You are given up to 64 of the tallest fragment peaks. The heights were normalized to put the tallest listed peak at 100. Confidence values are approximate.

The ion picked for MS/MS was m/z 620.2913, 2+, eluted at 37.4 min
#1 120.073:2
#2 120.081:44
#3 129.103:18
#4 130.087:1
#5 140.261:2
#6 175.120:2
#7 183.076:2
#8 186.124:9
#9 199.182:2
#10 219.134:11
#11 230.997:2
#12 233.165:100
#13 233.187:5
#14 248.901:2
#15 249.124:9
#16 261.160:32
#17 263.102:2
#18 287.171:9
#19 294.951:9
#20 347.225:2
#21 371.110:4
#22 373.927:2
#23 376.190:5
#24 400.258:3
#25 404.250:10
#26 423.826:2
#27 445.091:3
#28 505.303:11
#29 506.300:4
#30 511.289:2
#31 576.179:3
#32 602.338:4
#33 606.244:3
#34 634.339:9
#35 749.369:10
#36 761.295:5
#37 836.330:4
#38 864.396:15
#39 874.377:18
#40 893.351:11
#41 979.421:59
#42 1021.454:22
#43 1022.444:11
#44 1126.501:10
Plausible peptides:
  LFDDDETGKIS (confident)
Theoretical neutral mass: 1238.5667 Da
Error: +1.1 ppm
Matched intensity: 77%
Measured neutral mass: 1238.568 Da
Fragment matches: 120.081 imm F, 186.124 int(GK), 219.134 y2, 233.165 a2, 261.160 b2, 263.102 int(FD), 287.171 int(TGK), 347.225 y3, 376.190 b3, 400.258 int(TGKI), 404.250 y4, 505.303 y5, 606.244 b5, 634.339 y6, 749.369 y7, 836.330 b7, 864.396 y8, 893.351 b8, 979.421 y9, 1021.454 b9, 1126.501 y10

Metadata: Source organism: Homo sapiens. Fragmentation method: HCD.